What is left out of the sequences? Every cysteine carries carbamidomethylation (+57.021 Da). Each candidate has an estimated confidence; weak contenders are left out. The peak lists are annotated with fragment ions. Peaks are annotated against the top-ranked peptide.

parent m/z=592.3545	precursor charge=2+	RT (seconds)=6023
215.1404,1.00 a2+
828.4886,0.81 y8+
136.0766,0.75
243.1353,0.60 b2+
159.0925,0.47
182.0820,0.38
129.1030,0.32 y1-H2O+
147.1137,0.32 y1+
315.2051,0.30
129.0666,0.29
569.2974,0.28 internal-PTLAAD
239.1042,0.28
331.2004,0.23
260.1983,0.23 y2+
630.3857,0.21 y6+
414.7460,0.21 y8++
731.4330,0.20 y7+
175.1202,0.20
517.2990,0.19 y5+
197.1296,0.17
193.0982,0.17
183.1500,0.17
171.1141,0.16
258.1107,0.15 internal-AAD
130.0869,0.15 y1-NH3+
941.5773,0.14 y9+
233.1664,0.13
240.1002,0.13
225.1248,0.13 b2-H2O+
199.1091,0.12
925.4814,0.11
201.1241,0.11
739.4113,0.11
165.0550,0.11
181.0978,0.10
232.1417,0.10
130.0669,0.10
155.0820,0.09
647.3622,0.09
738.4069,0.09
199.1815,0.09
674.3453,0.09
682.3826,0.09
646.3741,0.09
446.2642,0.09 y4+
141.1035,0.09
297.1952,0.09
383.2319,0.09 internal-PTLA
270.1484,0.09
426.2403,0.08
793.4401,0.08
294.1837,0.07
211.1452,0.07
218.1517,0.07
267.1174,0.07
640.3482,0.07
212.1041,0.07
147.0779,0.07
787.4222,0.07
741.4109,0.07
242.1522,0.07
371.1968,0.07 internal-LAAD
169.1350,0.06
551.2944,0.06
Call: EILPTLAADLK - high
PTMs: none
Theoretical neutral mass: 1182.6860 Da
Mass error: +7.1 ppm
Matched intensity: 44%
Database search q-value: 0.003
Neutral mass: 1182.694 Da
Specificity: one end was not made by the enzyme
Residues the ladder does not order: E1-I2, A8-D9

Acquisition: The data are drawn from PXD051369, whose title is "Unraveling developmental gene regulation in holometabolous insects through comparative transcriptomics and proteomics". This sample is of Bombyx mori origin. Conditions of this sample: material: whole animal; time: egg, freshly laid (white); stage: egg. The enzyme used for digestion was trypsin. These are HCD spectra acquired on Orbitrap Exploris 480.